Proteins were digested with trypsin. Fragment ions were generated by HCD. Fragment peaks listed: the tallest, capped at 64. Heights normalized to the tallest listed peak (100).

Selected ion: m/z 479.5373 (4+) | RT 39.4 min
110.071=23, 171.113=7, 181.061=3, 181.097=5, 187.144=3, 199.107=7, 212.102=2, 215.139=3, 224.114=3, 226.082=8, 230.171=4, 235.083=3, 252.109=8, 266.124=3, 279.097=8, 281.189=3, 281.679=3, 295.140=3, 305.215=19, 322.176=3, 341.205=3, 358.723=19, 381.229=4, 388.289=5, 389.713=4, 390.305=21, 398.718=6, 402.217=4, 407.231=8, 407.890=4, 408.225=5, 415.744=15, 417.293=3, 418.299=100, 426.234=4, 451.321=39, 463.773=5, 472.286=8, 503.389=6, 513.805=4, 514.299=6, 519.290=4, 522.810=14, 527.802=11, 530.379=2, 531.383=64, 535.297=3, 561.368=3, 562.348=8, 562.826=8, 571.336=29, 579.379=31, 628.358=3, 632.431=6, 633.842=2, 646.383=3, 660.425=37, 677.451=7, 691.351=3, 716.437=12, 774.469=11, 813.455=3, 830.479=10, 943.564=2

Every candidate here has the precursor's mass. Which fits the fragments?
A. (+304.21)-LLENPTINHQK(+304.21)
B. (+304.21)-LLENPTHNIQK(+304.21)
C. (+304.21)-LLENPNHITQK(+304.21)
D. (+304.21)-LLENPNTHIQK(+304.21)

The answer is A.

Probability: 0.99
Matched peaks: 110.071 -> imm(H); 171.113 -> internal PT-CO; 181.097 -> internal PT-H2O; 187.144 -> internal TI-CO; 199.107 -> internal PT; 212.102 -> internal NP; 215.139 -> internal TI; 224.114 -> internal NH-CO; 252.109 -> internal NH; 266.124 -> internal HQ; 281.679 -> y2-NH3 2+; 305.215 -> intact tag; 358.723 -> y3 2+; 381.229 -> y7 3+; 390.305 -> a1; 407.231 -> y4-NH3 2+; 415.744 -> y4 2+; 418.299 -> b1; 426.234 -> internal NPTI; 451.321 -> y1; 463.773 -> y5-NH3 2+; 472.286 -> y5 2+; 503.389 -> a2; 513.805 -> y6-H2O 2+; 514.299 -> y6-NH3 2+; 522.810 -> y6 2+; 531.383 -> b2; 561.368 -> y2-H2O; 562.348 -> y2-NH3; 562.826 -> y7-NH3 2+; 571.336 -> y7 2+; 579.379 -> y2; 628.358 -> y8 2+; 632.431 -> a3; 660.425 -> b3; 691.351 -> internal PTINHQ; 716.437 -> y3; 774.469 -> b4; 813.455 -> y4-NH3; 830.479 -> y4; 943.564 -> y5